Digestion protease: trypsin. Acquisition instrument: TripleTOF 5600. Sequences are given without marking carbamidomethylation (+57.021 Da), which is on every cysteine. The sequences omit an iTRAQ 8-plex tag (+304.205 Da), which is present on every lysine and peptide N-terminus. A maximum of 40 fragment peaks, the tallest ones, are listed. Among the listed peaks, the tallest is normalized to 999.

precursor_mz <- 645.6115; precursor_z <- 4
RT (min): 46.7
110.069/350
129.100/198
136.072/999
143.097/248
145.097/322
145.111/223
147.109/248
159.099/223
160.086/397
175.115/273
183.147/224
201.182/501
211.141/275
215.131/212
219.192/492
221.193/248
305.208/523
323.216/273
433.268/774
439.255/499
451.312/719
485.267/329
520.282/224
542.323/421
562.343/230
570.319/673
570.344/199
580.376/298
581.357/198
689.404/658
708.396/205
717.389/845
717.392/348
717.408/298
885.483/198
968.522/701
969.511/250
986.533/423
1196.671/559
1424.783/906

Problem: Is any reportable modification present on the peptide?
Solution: No, none to report.

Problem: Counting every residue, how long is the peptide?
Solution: Length: 17 residues.

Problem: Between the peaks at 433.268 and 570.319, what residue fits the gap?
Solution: For a gap of 137.051, the match is histidine (H), with residue mass 137.059.

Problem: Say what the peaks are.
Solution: y1 +K 451.312 | b1 +Q 433.268 | b2 +H 570.319 | b3 +F 717.392 | b5 +PA 885.483 | b6 +T 986.533 | b8 +PL 1196.671 | b10 +LD 1424.783 | y2-H2O 562.343 | b6-H2O 968.522 | b6-NH3 969.511 | b6-NH3^2+ 485.267 | a2 542.323 | a3 689.404 | int(PL-CO) 183.147 | int(PL) 211.141 | int(PLLD) 439.255 | Imm-H 110.069 | Imm-Y 136.072 | tag ion 305.208

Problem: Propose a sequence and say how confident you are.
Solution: QHFPATPLLDYALEVEK - almost certain

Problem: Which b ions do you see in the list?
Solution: b1, b2, b3, b5, b6, b8 and b10.

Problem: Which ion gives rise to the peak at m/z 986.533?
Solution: That peak, m/z 986.533, is b6: the first 6 residues (QHFPAT), charge 1+.

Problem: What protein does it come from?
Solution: ATP-citrate synthase (Acly, Q91V92), residues 986 to 1002.